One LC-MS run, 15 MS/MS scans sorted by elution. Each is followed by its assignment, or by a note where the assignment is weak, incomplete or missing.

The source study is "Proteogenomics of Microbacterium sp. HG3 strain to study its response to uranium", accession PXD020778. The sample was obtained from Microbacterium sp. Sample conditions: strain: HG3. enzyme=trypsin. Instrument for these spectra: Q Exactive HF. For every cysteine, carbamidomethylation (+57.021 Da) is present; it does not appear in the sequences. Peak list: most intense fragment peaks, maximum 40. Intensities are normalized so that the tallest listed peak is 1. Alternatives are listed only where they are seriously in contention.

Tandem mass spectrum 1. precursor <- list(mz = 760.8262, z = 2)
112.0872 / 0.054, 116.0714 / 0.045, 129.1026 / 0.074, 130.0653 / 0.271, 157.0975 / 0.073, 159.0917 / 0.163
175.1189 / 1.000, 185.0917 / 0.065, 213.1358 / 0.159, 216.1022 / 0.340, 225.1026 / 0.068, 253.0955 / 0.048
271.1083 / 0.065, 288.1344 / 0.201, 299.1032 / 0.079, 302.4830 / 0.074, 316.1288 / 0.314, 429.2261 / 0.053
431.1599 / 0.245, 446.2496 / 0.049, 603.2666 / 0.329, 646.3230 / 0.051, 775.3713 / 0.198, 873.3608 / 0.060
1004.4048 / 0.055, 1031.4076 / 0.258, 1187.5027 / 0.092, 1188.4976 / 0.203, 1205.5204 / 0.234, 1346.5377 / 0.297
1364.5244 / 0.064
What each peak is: 112.0872 -> imm R-NH3 | 157.0975 -> internal-PS-CO | 159.0917 -> imm W | 175.1189 -> y1 | 185.0917 -> internal-PS | 288.1344 -> a2 | 316.1288 -> b2 | 429.2261 -> y3-NH3 | 431.1599 -> internal-PSMD | 446.2496 -> y3 | 603.2666 -> y10++ | 646.3230 -> y5 | 775.3713 -> y6 | 873.3608 -> y7-NH3 | 1004.4048 -> y8-NH3 | 1187.5027 -> y10-H2O | 1188.4976 -> y10-NH3 | 1205.5204 -> y10 | 1346.5377 -> b11
Plausible peptides:
* WEPSMDEAERDR (highly likely, 90%)
PTMs: none; Precursor mass error: +1.1 ppm

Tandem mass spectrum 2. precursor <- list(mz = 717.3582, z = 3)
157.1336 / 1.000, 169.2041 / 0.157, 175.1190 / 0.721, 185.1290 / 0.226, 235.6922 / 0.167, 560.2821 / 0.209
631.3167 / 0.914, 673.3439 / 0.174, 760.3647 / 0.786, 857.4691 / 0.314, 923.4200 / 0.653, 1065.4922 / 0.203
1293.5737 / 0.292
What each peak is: 157.1336 -> a2 | 175.1190 -> y1 | 185.1290 -> b2 | 560.2821 -> y4 | 631.3167 -> y5 | 760.3647 -> y6 | 857.4691 -> b9 | 923.4200 -> y7 | 1065.4922 -> y9 | 1293.5737 -> y11
Plausible peptides:
* AIDSSGKVVPMAAYEAEQQR (more likely than not, 65%)
* ALDSSGKVVPMAAYEAEQQR (less likely, 20%)
The sequence fits with Ile and with Leu.

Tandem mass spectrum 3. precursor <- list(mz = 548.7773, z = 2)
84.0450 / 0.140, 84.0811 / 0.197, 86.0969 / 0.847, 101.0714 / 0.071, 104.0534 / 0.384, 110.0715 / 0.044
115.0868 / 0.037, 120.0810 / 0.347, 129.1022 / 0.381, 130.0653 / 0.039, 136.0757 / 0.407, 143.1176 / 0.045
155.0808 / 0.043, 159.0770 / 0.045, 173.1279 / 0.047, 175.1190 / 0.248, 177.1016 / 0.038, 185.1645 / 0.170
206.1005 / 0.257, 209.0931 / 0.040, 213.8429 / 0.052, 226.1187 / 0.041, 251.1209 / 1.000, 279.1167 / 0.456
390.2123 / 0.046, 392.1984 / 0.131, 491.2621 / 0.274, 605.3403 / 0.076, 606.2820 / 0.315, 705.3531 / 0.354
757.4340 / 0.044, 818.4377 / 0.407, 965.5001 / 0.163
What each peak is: 84.0450 -> imm Q-NH3 | 86.0969 -> imm L/I | 101.0714 -> imm Q | 104.0534 -> imm M | 120.0810 -> imm F | 175.1190 -> y1 | 251.1209 -> a2 | 279.1167 -> b2 | 390.2123 -> y3 | 392.1984 -> b3 | 491.2621 -> b4 | 606.2820 -> y5 | 705.3531 -> y6 | 818.4377 -> y7 | 965.5001 -> y8
Plausible peptides:
* MFLVDTSQR (almost certain, 99%)
PTMs: none; Precursor mass error: +1.6 ppm

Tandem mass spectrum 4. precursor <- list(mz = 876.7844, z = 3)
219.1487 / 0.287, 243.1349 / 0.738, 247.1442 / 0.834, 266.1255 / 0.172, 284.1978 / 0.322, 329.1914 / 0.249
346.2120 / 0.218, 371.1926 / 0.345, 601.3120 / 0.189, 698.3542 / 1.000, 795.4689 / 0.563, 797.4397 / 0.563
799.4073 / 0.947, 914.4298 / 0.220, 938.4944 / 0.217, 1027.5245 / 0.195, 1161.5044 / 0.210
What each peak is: 243.1349 -> internal-IE | 284.1978 -> b3 | 371.1926 -> internal-IEQ | 601.3120 -> y7 | 698.3542 -> y8 | 797.4397 -> y16++ | 799.4073 -> y9 | 914.4298 -> y10 | 1027.5245 -> y11
Plausible peptides:
* AVIEQYESDPRVTLLDTPSGGGAPR (highly likely, 90%)
PTMs: none; Precursor mass error: +4.7 ppm

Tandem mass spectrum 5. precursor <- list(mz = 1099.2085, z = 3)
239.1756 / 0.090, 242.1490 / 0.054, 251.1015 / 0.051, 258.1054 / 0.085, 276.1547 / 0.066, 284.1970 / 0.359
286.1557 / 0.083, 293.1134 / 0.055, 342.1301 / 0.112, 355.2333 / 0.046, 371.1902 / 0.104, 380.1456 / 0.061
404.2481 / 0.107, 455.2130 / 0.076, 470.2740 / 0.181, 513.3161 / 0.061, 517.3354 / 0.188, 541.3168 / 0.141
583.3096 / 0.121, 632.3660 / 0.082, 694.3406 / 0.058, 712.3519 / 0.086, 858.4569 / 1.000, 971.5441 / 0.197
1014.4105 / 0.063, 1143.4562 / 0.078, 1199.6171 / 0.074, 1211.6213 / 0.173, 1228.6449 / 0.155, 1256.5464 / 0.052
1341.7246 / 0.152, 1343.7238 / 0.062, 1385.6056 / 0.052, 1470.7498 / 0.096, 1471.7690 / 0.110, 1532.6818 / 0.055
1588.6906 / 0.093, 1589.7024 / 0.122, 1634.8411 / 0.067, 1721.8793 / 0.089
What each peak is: 242.1490 -> internal-IQ | 251.1015 -> internal-SY | 276.1547 -> y2 | 284.1970 -> b3 | 286.1557 -> internal-VW | 293.1134 -> internal-YE | 342.1301 -> internal-PED | 371.1902 -> internal-EIQ | 380.1456 -> internal-SYE | 404.2481 -> y3 | 455.2130 -> internal-IPED | 470.2740 -> b4 | 513.3161 -> a5 | 517.3354 -> y4 | 541.3168 -> b5 | 583.3096 -> internal-PEDLK | 632.3660 -> y5 | 712.3519 -> internal-PEDLKE | 858.4569 -> y7 | 971.5441 -> y8 | 1199.6171 -> b12 | 1211.6213 -> y10-NH3 | 1228.6449 -> y10 | 1341.7246 -> y11 | 1470.7498 -> y12
Plausible peptides:
* ALVWAGDSKGDVTM[Oxidation]GASYEIQEIPEDLKEK (highly likely, 90%)
PTMs: oxidation on M14; Precursor mass error: +2.1 ppm
Apparently also in the isolation window: DIAGGPVGFQIEGNDSTSYDR (2+, m/z 1099.50): 1014.4105 -> y9 | 1143.4562 -> y10 | 1256.5464 -> y11 | 1588.6906 -> y14

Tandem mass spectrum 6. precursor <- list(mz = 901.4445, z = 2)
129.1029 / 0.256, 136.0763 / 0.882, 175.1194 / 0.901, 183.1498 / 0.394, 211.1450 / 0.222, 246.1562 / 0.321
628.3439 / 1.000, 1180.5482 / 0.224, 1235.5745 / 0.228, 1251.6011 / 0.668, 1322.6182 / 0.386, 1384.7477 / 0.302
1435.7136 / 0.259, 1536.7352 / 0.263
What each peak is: 175.1194 -> y1 | 246.1562 -> y2 | 1180.5482 -> y10 | 1251.6011 -> y11 | 1322.6182 -> y12 | 1435.7136 -> y13 | 1536.7352 -> y14
Plausible peptides:
* GAHTLAAEATELFEDAR (highly likely, 90%)
PTMs: none; Precursor mass error: +5.7 ppm

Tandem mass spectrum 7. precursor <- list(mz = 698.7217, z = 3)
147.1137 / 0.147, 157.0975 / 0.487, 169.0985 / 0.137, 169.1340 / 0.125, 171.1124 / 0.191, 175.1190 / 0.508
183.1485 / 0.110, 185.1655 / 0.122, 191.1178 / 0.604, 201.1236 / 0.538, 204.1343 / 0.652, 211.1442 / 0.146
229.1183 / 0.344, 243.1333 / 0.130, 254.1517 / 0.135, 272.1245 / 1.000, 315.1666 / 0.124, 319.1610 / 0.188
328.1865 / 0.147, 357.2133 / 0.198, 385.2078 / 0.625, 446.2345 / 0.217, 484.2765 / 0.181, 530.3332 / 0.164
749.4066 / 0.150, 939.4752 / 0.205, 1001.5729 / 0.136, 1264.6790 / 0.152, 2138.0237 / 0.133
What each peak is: 147.1137 -> y1 | 157.0975 -> b2 | 171.1124 -> internal-IG | 201.1236 -> internal-DI-CO | 204.1343 -> y2 | 229.1183 -> internal-DI | 243.1333 -> internal-IE | 272.1245 -> b3 | 315.1666 -> y3-NH3 | 328.1865 -> internal-VDI | 357.2133 -> a4 | 385.2078 -> b4 | 446.2345 -> y4 | 484.2765 -> b5 | 749.4066 -> y14++
Plausible peptides:
* GVDIVIGTPGRIEDLINQGK (more likely than not, 65%)
* GVDIVIGTPGRIEDLLNQGK (less likely, 20%)
The sequence fits with Ile and with Leu.

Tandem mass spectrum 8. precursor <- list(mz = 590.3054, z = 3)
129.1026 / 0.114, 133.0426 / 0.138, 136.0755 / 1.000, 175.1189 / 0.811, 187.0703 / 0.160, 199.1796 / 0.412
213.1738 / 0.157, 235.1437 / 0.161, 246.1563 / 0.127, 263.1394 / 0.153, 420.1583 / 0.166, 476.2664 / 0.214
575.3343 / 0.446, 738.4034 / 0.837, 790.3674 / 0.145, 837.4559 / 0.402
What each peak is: 136.0755 -> imm Y | 175.1189 -> y1 | 187.0703 -> internal-GE | 235.1437 -> internal-VY-CO | 246.1563 -> y2 | 263.1394 -> internal-VY | 476.2664 -> y4 | 575.3343 -> y5 | 738.4034 -> y6 | 790.3674 -> b8 | 837.4559 -> y7
Plausible peptides:
* QFISGAGEAAVYVVMAR (highly likely, 90%)
PTMs: none; Precursor mass error: -1.9 ppm

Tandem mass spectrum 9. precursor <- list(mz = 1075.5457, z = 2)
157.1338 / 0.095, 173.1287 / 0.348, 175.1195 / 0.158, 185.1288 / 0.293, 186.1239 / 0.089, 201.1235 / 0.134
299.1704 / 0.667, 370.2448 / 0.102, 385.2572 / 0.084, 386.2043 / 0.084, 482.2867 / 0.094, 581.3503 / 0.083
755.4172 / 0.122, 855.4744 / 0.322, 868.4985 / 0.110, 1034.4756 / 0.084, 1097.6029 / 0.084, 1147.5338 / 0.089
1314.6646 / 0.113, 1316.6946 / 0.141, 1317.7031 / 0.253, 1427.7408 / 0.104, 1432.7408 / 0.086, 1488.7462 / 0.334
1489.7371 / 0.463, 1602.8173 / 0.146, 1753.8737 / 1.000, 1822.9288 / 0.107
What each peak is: 173.1287 -> a2 | 175.1195 -> y1 | 201.1235 -> b2 | 386.2043 -> b4 | 482.2867 -> y4 | 581.3503 -> y5 | 755.4172 -> y7 | 868.4985 -> y8 | 1316.6946 -> y12 | 1488.7462 -> y14 | 1489.7371 -> y14 M+1
Plausible peptides:
* SIQGYLGDGYEVLSSVGHIR (highly likely, 90%)
PTMs: none; Precursor mass error: -1.6 ppm
Apparently also in the isolation window: ALNVPNDLEAMQPEPFPLR (2+, m/z 1076.05): 185.1288 -> b2 | 299.1704 -> b3 | 385.2572 -> y3 | 855.4744 -> y7 | 1427.7408 -> y12

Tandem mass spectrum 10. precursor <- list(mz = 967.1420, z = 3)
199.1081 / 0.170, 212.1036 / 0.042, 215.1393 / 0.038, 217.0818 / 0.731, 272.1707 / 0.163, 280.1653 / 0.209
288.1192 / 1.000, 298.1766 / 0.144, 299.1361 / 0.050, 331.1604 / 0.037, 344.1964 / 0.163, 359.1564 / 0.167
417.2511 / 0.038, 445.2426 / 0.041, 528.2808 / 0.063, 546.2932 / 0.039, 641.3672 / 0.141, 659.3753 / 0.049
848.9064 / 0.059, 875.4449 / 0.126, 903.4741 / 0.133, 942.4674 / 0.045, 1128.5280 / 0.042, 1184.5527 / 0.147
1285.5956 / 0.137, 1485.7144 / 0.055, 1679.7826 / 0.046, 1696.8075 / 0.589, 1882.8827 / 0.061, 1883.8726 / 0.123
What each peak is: 199.1081 -> internal-PT | 212.1036 -> internal-PN | 215.1393 -> internal-TL | 217.0818 -> b2 | 272.1707 -> y2 | 280.1653 -> internal-PTV-H2O | 288.1192 -> b3 | 298.1766 -> internal-PTV | 299.1361 -> internal-PNS | 331.1604 -> a4 | 359.1564 -> b4 | 445.2426 -> internal-PTVF | 546.2932 -> internal-PTVFT | 659.3753 -> internal-PTVFTL | 848.9064 -> y15++ | 875.4449 -> y7 | 1184.5527 -> y10 | 1285.5956 -> y11 | 1485.7144 -> y13 | 1679.7826 -> y15-NH3 | 1696.8075 -> y15 | 1882.8827 -> y16 | 1883.8726 -> y16 M+1
Plausible peptides:
* TDAAPTVFTLWPNSLTGHDQTTSWPR (highly likely, 90%)
PTMs: none; Precursor mass error: +3.6 ppm

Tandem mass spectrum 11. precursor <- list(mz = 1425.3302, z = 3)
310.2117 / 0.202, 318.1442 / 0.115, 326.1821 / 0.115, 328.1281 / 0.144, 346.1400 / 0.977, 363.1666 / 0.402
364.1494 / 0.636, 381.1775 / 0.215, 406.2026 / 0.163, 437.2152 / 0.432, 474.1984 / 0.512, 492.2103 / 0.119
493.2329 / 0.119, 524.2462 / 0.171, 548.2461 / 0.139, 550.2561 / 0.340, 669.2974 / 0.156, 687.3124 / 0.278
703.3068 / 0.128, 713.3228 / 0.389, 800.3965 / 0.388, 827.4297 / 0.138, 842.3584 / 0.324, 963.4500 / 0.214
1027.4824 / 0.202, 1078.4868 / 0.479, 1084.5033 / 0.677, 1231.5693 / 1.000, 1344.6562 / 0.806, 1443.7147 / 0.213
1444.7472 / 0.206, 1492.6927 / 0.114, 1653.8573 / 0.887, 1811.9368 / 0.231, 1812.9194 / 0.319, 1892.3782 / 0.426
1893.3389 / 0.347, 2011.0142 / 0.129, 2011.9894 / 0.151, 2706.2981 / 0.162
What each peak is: 310.2117 -> internal-PLV | 346.1400 -> b3-H2O | 363.1666 -> internal-YQA | 364.1494 -> b3 | 406.2026 -> y4 | 437.2152 -> internal-PGGPQ | 474.1984 -> b4-H2O | 492.2103 -> b4 | 493.2329 -> y5 | 524.2462 -> internal-PGGPQS | 550.2561 -> y6 | 703.3068 -> b7 | 713.3228 -> y7 | 827.4297 -> y16++ | 842.3584 -> y8 | 1027.4824 -> y10 | 1084.5033 -> y11 | 1231.5693 -> y12 | 1344.6562 -> y13 | 1443.7147 -> y14 | 1653.8573 -> y16 | 1811.9368 -> y18 | 2011.0142 -> y20
Plausible peptides:
* DFTQPGGPQSYIYDASMNYQAQGTPLVIFGGKEYGSGSSR (highly likely, 90%)
PTMs: none; Precursor mass error: -0.3 ppm

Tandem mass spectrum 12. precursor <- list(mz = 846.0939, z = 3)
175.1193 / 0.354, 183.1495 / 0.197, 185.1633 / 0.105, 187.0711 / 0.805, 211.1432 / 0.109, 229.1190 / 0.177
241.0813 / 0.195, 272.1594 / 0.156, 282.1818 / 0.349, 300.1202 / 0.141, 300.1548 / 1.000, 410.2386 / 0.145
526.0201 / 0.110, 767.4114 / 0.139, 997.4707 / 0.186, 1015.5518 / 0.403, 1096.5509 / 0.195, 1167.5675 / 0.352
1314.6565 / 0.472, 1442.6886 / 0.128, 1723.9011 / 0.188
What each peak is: 175.1193 -> y1 | 183.1495 -> internal-IP-CO | 187.0711 -> b2 | 211.1432 -> internal-IP | 229.1190 -> internal-VE | 272.1594 -> a3 | 282.1818 -> internal-PLA | 300.1548 -> b3 | 410.2386 -> internal-PLAQ | 767.4114 -> y7 | 997.4707 -> y9 | 1096.5509 -> y10 | 1167.5675 -> y11 | 1314.6565 -> y12 | 1442.6886 -> y13 | 1723.9011 -> y16
Plausible peptides:
* DALVEDGIPLAQFAVDDLAAEHAR (highly likely, 90%)
PTMs: none; Precursor mass error: -0.3 ppm

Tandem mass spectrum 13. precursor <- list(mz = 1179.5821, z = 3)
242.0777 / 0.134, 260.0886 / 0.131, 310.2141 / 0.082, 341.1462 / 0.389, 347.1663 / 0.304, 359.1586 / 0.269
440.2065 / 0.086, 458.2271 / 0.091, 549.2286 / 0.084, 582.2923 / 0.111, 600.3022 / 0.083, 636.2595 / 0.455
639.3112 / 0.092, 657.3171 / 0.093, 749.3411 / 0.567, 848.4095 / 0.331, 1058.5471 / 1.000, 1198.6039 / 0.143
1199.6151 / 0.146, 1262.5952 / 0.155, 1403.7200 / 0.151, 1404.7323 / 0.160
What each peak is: 242.0777 -> b3-H2O | 260.0886 -> b3 | 310.2141 -> internal-PIV | 341.1462 -> b4-H2O | 347.1663 -> y3 | 359.1586 -> b4 | 440.2065 -> b5-H2O | 458.2271 -> b5 | 549.2286 -> y5 | 582.2923 -> b7-H2O | 600.3022 -> b7 | 636.2595 -> y6 | 639.3112 -> b8-H2O | 657.3171 -> b8 | 749.3411 -> y7 | 848.4095 -> y8 | 1058.5471 -> y10 | 1198.6039 -> y12-CH4SO | 1199.6151 -> y12-CH4SO M+1 | 1262.5952 -> y12
Plausible peptides:
* DGSVVAAGPIVDTLTAETLTDTFGM[Oxidation]PIVLSSDDGR (highly likely, 90%)
PTMs: oxidation on M25; Precursor mass error: +0.1 ppm

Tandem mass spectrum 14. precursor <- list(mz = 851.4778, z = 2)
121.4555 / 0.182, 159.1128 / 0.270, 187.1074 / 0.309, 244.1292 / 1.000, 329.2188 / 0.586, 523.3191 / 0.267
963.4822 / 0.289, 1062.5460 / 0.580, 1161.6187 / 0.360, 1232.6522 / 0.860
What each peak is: 159.1128 -> a2 | 187.1074 -> b2 | 244.1292 -> b3 | 523.3191 -> b6-H2O | 963.4822 -> y9 | 1062.5460 -> y10 | 1161.6187 -> y11 | 1232.6522 -> y12
Plausible peptides:
* SVGLLAVVDDILSAAMK (highly likely, 90%)
PTMs: none; Precursor mass error: +1.6 ppm

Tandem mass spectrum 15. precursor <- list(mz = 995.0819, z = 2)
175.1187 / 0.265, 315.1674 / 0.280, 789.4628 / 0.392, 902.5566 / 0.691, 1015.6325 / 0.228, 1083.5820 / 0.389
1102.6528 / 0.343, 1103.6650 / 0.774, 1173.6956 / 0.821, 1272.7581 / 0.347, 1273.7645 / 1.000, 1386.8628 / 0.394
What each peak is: 175.1187 -> y1 | 315.1674 -> b3 | 789.4628 -> y7 | 902.5566 -> y8 | 1015.6325 -> y9 | 1102.6528 -> y10 | 1173.6956 -> y11 | 1272.7581 -> y12
Plausible peptides:
* NSLFAAIVASIIPGVTLFR (highly likely, 90%)
PTMs: none; Precursor mass error: +1.7 ppm